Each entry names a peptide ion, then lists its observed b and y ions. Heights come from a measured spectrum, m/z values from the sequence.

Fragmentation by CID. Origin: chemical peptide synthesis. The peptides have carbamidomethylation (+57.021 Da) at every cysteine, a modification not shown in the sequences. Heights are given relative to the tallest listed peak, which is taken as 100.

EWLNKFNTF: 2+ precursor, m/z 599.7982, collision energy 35
#1 267.134	48% y2
#2 316.129	20% b2
#3 336.179	1% b5^2
#4 381.177	14% y3
#5 429.213	12% b3
#6 442.237	39% y7^2
#7 466.735	4% b7^2
#8 517.259	47% b8^2
#9 528.245	34% y4
#10 535.277	5% y8^2
#11 543.256	6% b4
#12 656.340	41% y5
#13 671.351	5% b5
#14 770.383	100% y6
#15 818.420	6% b6
#16 883.467	58% y7
#17 932.462	16% b7
#18 1033.510	12% b8
#19 1069.547	1% y8

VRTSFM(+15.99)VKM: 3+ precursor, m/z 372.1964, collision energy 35
#1 150.058	16% y1
#2 189.114	7% y3^2
#3 222.632	4% b4^2
#4 256.177	8% b2
#5 262.632	50% y4^2
#6 278.153	16% y2
#7 296.166	40% b5^2
#8 336.166	22% y5^2
#9 357.224	7% b3
#10 377.222	46% y3
#11 379.682	1% y6^2
#12 419.218	9% b7^2
#13 430.206	11% y7^2
#14 444.257	28% b4
#15 483.266	29% b8^2
#16 508.257	13% y8^2
#17 524.257	100% y4
#18 591.325	39% b5
#19 671.326	5% y5
#20 738.360	5% b6
#21 758.358	1% y6
#22 837.429	14% b7
#23 859.405	1% y7

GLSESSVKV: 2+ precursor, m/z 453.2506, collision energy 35
#1 171.113	23% b2
#2 246.181	25% y2
#3 258.145	7% b3
#4 260.160	1% y5^2
#5 345.250	5% y3
#6 368.198	19% y7^2
#7 387.187	10% b4
#8 394.711	77% b8^2
#9 424.740	1% y8^2
#10 432.282	8% y4
#11 474.219	5% b5
#12 519.314	20% y5
#13 561.251	4% b6
#14 648.356	14% y6
#15 660.320	49% b7
#16 735.388	100% y7
#17 788.415	58% b8

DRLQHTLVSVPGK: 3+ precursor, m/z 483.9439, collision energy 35
#1 147.113	6% y1
#2 151.097	1% y3^2
#3 193.113	1% b3^2
#4 200.631	3% y4^2
#5 204.134	6% y2
#6 244.147	2% y5^2
#7 257.143	1% b4^2
#8 272.135	3% b2
#9 301.187	85% y3
#10 325.672	30% b5^2
#11 350.224	2% y7^2
#12 376.196	84% b6^2
#13 385.219	4% b3
#14 400.255	10% y4
#15 400.747	10% y8^2
#16 432.738	62% b7^2
#17 469.277	26% y9^2
#18 487.287	7% y5
#19 513.278	30% b4
#20 525.788	21% b9^2
#21 533.306	1% y10^2
#22 575.322	10% b10^2
#23 586.356	100% y6
#24 589.848	4% y11^2
#25 623.849	3% b11^2
#26 650.337	36% b5
#27 652.359	25% b12^2
#28 699.440	61% y7
#29 751.385	4% b6
#30 800.488	19% y8
#31 864.469	3% b7
#32 937.547	1% y9
#33 963.537	2% b8
#34 1050.569	1% b9
#35 1149.637	1% b10

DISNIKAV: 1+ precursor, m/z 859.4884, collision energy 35
#1 316.150	1% b3
#2 317.218	16% y3
#3 430.193	26% b4
#4 430.302	26% y4
#5 543.277	89% b5
#6 544.345	6% y5
#7 631.377	12% y6
#8 671.372	7% b6
#9 742.409	100% b7
#10 744.461	19% y7

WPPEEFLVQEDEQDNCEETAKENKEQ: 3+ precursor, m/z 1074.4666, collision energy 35
#1 324.153	1% y5^2
#2 381.192	1% b3
#3 388.201	1% y6^2
#4 404.214	1% y3
#5 474.243	1% y8^2
#6 510.235	1% b4
#7 518.257	2% y4
#8 538.765	1% y9^2
#9 603.286	1% y10^2
#10 639.277	1% b5
#11 647.299	2% y5
#12 683.301	1% y11^2
#13 740.323	7% y12^2
#14 775.394	3% y6
#15 786.346	1% b6
#16 797.836	2% y13^2
#17 846.432	2% y7
#18 861.865	1% y14^2
#19 899.430	2% b7
#20 926.387	6% y15^2
#21 947.479	2% y8
#22 983.900	7% y16^2
#23 998.498	5% b8
#24 1048.422	6% y17^2
#25 1076.522	1% y9
#26 1112.451	7% y18^2
#27 1126.557	1% b9
#28 1161.985	16% y19^2
#29 1205.564	1% y10
#30 1218.527	10% y20^2
#31 1255.599	1% b10
#32 1292.061	18% y21^2
#33 1352.571	1% b22^2
#34 1356.583	7% y22^2
#35 1365.595	1% y11
#36 1370.626	2% b11
#37 1409.593	1% b23^2
#38 1421.104	1% y23^2
#39 1469.630	100% y24^2
#40 1473.640	2% b24^2
#41 1479.638	3% y12
#42 1499.669	1% b12
#43 1518.157	5% y25^2
#44 1594.665	1% y13
#45 1627.728	1% b13
#46 1722.724	1% y14
#47 1742.754	1% b14
#48 1851.766	1% y15
#49 1856.797	1% b15
#50 1966.793	1% y16

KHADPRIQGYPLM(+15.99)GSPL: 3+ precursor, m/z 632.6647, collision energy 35
#1 229.155	14% y2
#2 266.161	1% b2
#3 275.143	1% b5^2
#4 316.187	1% y3
#5 337.198	1% b3
#6 353.193	1% b6^2
#7 373.208	1% y4
#8 452.225	5% b4
#9 502.275	3% b9^2
#10 520.244	1% y5
#11 549.278	1% b5
#12 583.807	6% b10^2
#13 674.358	1% y12^2
#14 688.875	3% b12^2
#15 722.884	3% y13^2
#16 730.380	2% y7
#17 762.393	7% b13^2
#18 780.398	1% y14^2
#19 790.904	2% b14^2
#20 815.917	1% y15^2
#21 818.463	1% b7
#22 834.420	100% b15^2
#23 882.946	1% b16^2
#24 884.446	2% y16^2
#25 893.444	1% y8
#26 946.522	1% b8
#27 950.465	1% y9
#28 1003.543	1% b9
#29 1078.524	1% y10
#30 1166.607	1% b10
#31 1376.743	1% b12